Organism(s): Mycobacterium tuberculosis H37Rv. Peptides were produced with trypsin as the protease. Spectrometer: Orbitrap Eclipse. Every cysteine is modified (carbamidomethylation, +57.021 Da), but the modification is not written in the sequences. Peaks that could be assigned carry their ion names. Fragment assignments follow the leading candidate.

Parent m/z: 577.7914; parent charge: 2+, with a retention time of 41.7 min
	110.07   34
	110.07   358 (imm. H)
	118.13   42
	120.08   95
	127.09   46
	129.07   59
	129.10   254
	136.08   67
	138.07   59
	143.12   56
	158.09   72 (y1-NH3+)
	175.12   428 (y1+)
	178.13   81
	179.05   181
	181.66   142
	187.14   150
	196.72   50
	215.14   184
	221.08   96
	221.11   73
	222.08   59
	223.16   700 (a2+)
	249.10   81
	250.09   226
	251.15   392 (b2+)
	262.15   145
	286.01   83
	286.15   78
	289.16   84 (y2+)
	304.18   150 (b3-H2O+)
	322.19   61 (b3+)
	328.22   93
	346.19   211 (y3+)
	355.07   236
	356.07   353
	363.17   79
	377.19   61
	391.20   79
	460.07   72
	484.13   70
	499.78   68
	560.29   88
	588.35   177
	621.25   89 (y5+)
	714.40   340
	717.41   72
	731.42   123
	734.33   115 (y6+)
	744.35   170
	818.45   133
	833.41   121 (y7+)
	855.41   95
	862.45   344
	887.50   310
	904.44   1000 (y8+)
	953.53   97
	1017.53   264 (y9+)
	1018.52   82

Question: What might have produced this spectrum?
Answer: HIAVLCDGNR
Assignment confidence: almost certain